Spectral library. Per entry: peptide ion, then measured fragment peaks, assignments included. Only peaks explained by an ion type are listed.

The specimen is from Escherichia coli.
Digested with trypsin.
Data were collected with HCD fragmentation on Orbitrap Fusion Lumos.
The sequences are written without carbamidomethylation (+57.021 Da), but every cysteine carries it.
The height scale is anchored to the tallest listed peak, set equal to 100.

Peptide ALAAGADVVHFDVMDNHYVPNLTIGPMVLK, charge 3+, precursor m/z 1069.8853
> 157.134 = 8 "a2"
> 185.129 = 12 "b2"
> 242.187 = 6 "y2-H2O"
> 256.166 = 18 "b3"
> 327.204 = 5 "b4"
> 570.291 = 8 "b7"
> 587.359 = 10 "y5"
> 591.851 = 6 "y11^2+"
> 644.382 = 20 "y6"
> 669.360 = 10 "b8"
> 848.469 = 10 "y15^2+"
> 882.415 = 23 "b17^2+"
> 905.491 = 7 "b10"
> 963.947 = 24 "b18^2+"
> 984.834 = 9 "y27^3+"
> 1008.513 = 17 "y28^3+"
> 1013.481 = 49 "b19^2+"
> 1063.883 = 13 "p-H2O^3+"
> 1167.583 = 7 "b12"
> 1182.695 = 100 "y11"
> 1220.617 = 24 "y21^2+"
> 1266.644 = 5 "b13"
> 1270.153 = 15 "y22^2+"
> 1281.767 = 27 "y12"
> 1302.643 = 5 "b25-NH3^2+"
> 1311.147 = 7 "b25^2+"
> 1319.681 = 11 "y23^2+"
> 1351.172 = 8 "b26-NH3^2+"
> 1351.669 = 15 "b26-NH3^2+ M+1"
> 1377.192 = 6 "y24^2+"
> 1432.710 = 5 "y26-NH3^2+"
> 1441.229 = 8 "y26^2+"
> 1441.730 = 18 "y26^2+ M+1"
> 1444.825 = 12 "y13"
> 1476.747 = 11 "y27^2+"
> 1512.717 = 8 "b15"
> 1626.769 = 8 "b16"
Estimated probability: 99%

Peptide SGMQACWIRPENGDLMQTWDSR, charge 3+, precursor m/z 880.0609
> 262.152 = 23 "y2"
> 276.102 = 9 "b3"
> 388.166 = 21 "internal GMQA"
> 404.161 = 13 "b4"
> 475.199 = 16 "b5"
> 545.752 = 10 "b9^2+"
> 664.307 = 14 "y5"
> 774.844 = 24 "y13^2+"
> 792.366 = 15 "y6"
> 852.894 = 86 "y14^2+"
> 858.387 = 13 "b15^2+"
> 874.059 = 11 "p-H2O^3+"
> 874.390 = 26 "p-NH3^3+"
> 909.436 = 28 "y15^2+"
> 923.407 = 19 "y7"
> 934.394 = 14 "b8"
> 1002.476 = 47 "y16^2+"
> 1036.490 = 11 "y8"
> 1082.491 = 90 "y17^2+"
> 1090.495 = 17 "b9"
> 1118.010 = 100 "y18^2+"
> 1173.526 = 14 "y19-NH3^2+"
> 1182.039 = 31 "y19^2+"
> 1548.680 = 18 "y13"
Estimated probability: 99%